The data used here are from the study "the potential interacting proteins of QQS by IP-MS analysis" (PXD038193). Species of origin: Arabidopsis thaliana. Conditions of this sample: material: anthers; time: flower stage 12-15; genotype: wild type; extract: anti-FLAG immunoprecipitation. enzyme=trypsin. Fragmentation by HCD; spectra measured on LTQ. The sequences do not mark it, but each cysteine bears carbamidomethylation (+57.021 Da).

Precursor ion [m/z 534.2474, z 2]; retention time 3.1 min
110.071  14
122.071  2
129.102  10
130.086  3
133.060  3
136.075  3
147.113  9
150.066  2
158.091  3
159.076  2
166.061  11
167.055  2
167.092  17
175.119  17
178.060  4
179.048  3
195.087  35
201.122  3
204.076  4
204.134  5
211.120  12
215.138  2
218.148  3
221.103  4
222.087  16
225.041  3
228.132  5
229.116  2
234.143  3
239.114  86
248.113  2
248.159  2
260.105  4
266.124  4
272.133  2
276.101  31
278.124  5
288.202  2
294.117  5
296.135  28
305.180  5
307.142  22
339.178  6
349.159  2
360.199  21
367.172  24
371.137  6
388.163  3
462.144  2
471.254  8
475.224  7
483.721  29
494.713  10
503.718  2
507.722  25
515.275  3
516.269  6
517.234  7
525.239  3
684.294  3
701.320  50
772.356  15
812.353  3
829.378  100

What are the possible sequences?
THGAPEDANR (near certain)

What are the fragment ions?
y8	829.38
b2	239.11
y6	701.32
internal HG	195.09
y9++	483.72
b3	296.14
b4	367.17
y3	360.20
internal HG-CO	167.09
y1	175.12
y7	772.36
imm H	110.07
a2	211.12
y4	475.22
a4	339.18
b3-H2O	278.12
internal HGA	266.12
b2-H2O	221.10
y8-NH3	812.35
precursor-H2O++	525.24
y6-NH3	684.29
y1-NH3	158.09
y2-NH3	272.13
b4-H2O	349.16

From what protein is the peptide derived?
Superoxide dismutase [Cu-Zn] 1 (CSD1, P24704), residues 69 to 78 (shared; other genes: 1).

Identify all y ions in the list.
y1, y3, y4, y6, y7, y8 and y9.